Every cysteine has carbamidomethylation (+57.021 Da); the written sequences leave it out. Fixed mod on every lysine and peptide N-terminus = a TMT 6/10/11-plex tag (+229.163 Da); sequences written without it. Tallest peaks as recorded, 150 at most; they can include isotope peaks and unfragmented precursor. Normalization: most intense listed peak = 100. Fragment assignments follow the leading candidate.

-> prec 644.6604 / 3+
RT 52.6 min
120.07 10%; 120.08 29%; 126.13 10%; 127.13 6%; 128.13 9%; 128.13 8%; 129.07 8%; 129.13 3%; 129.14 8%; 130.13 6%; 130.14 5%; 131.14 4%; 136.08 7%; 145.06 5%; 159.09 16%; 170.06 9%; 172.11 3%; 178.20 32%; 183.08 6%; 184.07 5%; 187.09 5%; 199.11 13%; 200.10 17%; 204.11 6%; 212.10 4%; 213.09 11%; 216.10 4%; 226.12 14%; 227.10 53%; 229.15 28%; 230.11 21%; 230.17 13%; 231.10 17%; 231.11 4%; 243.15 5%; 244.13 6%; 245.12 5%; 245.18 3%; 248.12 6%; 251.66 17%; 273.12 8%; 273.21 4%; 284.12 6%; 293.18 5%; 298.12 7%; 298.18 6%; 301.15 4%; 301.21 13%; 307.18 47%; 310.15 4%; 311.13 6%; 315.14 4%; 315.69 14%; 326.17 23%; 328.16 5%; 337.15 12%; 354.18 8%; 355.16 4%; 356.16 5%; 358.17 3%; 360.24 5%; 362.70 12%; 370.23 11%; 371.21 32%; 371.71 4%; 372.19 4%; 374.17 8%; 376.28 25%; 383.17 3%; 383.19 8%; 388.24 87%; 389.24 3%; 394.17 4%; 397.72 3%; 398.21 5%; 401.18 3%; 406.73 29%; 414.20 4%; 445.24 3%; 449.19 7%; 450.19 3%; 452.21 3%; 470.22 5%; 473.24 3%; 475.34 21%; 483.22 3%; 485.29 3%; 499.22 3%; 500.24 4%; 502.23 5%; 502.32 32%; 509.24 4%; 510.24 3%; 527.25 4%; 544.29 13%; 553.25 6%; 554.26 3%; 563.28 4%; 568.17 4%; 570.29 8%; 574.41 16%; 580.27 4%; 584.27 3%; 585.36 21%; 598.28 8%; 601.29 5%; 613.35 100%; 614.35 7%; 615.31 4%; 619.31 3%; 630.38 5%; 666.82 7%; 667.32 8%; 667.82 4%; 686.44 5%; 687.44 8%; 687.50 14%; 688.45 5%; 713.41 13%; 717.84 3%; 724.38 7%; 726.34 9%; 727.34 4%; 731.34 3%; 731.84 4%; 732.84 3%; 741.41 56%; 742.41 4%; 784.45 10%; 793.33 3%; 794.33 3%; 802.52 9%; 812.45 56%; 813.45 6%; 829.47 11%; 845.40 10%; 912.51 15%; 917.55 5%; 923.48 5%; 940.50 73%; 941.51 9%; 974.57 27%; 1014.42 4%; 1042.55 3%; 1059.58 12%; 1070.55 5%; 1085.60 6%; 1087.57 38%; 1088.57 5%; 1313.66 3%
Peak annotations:
120.07  y1 +T
248.12  y2 +Q
619.31  y7
845.40  y9 +PE
301.21  b1 +A
388.24  b2 +S
485.29  b3 +P
613.35  b4 +Q
741.41  b5 +Q
812.45  b6 +A
940.50  b7 +Q
1087.57  b8 +F
1313.66  b10 +PE
230.11  y2-H2O
231.10  y2-NH3
301.15  y3-H2O
358.17  y4-H2O
502.23  y6-H2O
601.29  y7-H2O
370.23  b2-H2O
724.38  b5-NH3
923.48  b7-NH3
1070.55  b8-NH3
273.21  a1
360.24  a2
585.36  a4
713.41  a5
784.45  a6
912.51  a7
1059.58  a8
216.10  int SGA
226.12  int VGS-H2O
244.13  int VGS
273.12  int GSGA
326.17  int PEV
328.16  int QQA
354.18  int PQQ
356.16  int FPE-H2O
374.17  int FPE
383.19  int PEVG
470.22  int PEVGS
473.24  int FPEV
527.25  int PEVGSG
120.08  imm(F)
230.17  whole tag
126.13  tag reporter
127.13  tag reporter
128.13  tag reporter
128.13  tag reporter
129.13  tag reporter
129.14  tag reporter
130.13  tag reporter
130.14  tag reporter
131.14  tag reporter
389.24  b2 M+1
614.35  b4 M+1
742.41  b5 M+1
813.45  b6 M+1
941.51  b7 M+1
1088.57  b8 M+1
Proposed peptide: ASPQQAQFPEVGSGAQT, 99%
Elemental formula: C80[13C]4H131N22[15N]O29
Error: +0.3 ppm
Precursor neutral mass: 1930.959 Da
Stretches of unproven order: P9-E10, V11-A15

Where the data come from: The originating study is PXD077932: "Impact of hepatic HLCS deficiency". In terms of species, the sample is from Mus musculus. Sample conditions: run type: fraction series; material: liver; genotype: Hlcs floxed; time: 24 h fasted; tmt mix: eGFP-injected control and iCre-injected Hlcs liver knockout; fraction: 21. The protein sample was treated with trypsin for digestion. These are HCD spectra acquired on Orbitrap Fusion Lumos.